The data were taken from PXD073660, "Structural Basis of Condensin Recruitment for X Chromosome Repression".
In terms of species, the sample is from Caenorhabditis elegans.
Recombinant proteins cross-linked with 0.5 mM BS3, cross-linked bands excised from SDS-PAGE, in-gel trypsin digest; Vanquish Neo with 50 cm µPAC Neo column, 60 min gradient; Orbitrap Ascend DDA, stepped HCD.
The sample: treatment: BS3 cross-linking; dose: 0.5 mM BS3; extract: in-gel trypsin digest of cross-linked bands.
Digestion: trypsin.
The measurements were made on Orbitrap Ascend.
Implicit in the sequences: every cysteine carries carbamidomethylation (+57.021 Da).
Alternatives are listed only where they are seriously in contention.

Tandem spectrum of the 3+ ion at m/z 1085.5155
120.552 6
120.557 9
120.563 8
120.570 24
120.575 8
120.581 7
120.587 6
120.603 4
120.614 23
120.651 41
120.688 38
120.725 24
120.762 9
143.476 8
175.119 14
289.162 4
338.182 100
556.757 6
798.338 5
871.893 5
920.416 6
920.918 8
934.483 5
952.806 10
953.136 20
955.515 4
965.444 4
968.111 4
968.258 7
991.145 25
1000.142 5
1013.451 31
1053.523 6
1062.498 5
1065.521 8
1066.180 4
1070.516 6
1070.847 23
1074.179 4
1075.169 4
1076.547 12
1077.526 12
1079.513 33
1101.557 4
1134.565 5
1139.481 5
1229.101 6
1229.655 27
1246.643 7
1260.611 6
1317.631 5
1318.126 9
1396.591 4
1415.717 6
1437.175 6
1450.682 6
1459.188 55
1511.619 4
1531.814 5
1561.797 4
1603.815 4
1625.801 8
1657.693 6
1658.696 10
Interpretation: no peptide assigned